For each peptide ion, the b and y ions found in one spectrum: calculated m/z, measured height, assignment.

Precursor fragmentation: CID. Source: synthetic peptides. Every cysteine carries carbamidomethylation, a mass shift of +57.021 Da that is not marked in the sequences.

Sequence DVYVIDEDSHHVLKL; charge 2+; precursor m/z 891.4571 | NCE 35
260.197 3 y2
373.281 8 y3
378.166 20 b3
417.253 1 y7²⁺
472.349 6 y4
477.234 17 b4
539.288 1 y9²⁺
587.257 1 b10²⁺
590.318 6 b5
596.801 2 y10²⁺
609.408 16 y5
653.344 8 y11²⁺
655.786 10 b11²⁺
702.878 19 y12²⁺
705.320 20 b12²⁺
705.345 20 b6
746.467 6 y6
761.862 51 b13²⁺
784.409 29 y13²⁺
825.910 100 b14²⁺
833.499 27 y7
833.944 27 y14²⁺
834.388 27 b7
948.526 10 y8
949.415 6 b8
1036.447 3 b9
1077.569 16 y9
1173.506 8 b10
1192.596 34 y10
1305.680 27 y11
1310.565 12 b11
1404.748 5 y12
1409.633 23 b12
1522.717 16 b13
1567.812 2 y13

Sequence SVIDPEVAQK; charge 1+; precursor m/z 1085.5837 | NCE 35
346.208 4 y3
415.219 1 b4
445.277 9 y4
512.271 3 b5
574.320 1 y5
641.314 2 b6
671.372 100 y6
740.383 9 b7
786.399 7 y7
811.420 8 b8
899.483 4 y8
939.478 8 b9
998.552 1 y9

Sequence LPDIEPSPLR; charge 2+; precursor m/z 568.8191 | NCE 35
175.119 2 y1
211.144 4 b2
285.174 1 y5²⁺
288.203 1 y2
326.171 22 b3
349.695 1 y6²⁺
385.256 5 y3
406.237 1 y7²⁺
439.255 11 b4
463.751 1 y8²⁺
472.288 4 y4
512.277 100 y9²⁺
665.350 1 b6
698.383 48 y6
752.383 1 b7
811.467 17 y7
849.435 1 b8
926.494 26 y8
962.519 2 b9
1023.547 5 y9

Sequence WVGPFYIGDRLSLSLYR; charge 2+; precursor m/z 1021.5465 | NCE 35
338.182 3 y2
343.176 2 b3
451.266 4 y3
504.303 27 y8²⁺
538.298 10 y4
587.298 7 b5
590.328 4 y10²⁺
596.301 1 b10²⁺
646.870 11 y11²⁺
651.382 12 y5
696.359 3 b12²⁺
728.401 16 y12²⁺
738.414 14 y6
750.361 16 b6
796.417 2 b14²⁺
850.462 17 y14²⁺
851.499 58 y7
863.445 15 b7
878.973 29 y15²⁺
920.466 5 b8
928.507 15 y16²⁺
934.491 4 b16²⁺
1007.600 100 y8
1035.493 11 b9
1122.627 3 y9
1179.648 2 y10
1191.595 12 b10
1292.732 2 y11
1304.679 4 b11
1391.711 3 b12
1455.795 2 y12
1504.795 5 b13
1591.827 7 b14
1602.864 1 y13
1699.917 1 y14
1704.911 4 b15
1867.974 20 b16

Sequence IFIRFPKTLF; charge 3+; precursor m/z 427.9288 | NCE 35
166.086 6 y1
261.160 15 b2
265.676 1 b4²⁺
279.170 1 y2
303.186 1 y5²⁺
339.210 1 b5²⁺
374.244 1 b3
380.218 1 y3
387.737 1 b6²⁺
451.784 1 b7²⁺
454.771 4 y7²⁺
502.308 5 b8²⁺
508.313 1 y4
511.313 100 y8²⁺
530.345 1 b4
558.850 29 b9²⁺
584.847 53 y9²⁺
605.366 3 y5
677.413 1 b5
752.434 1 y6
774.466 1 b6
902.561 1 b7
908.535 1 y7
1003.609 1 b8

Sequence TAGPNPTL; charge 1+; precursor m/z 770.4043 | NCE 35
230.114 1 b3
233.150 1 y2
327.166 1 b4
330.202 24 y3
441.209 26 b5
444.245 4 y4
538.262 5 b6
541.298 32 y5
598.320 100 y6
639.310 21 b7
669.357 4 y7

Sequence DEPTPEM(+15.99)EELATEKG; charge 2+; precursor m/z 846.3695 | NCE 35
245.077 1 b2
333.177 1 y3
342.130 1 b3
374.198 1 y7²⁺
434.225 3 y4
443.177 3 b4
505.262 7 y5
512.237 1 y9²⁺
540.230 1 b5
576.758 1 y10²⁺
618.346 3 y6
625.284 15 y11²⁺
669.273 1 b6
675.808 1 y12²⁺
724.335 100 y13²⁺
747.388 1 y7
788.856 2 y14²⁺
808.853 1 b14²⁺
816.308 1 b7
876.431 1 y8
945.351 1 b8
1023.466 1 y9
1074.393 1 b9
1152.509 1 y10
1187.477 2 b10
1249.562 21 y11
1258.514 3 b11
1350.609 1 y12
1359.562 1 b12
1447.662 1 y13
1488.605 1 b13
1576.705 1 y14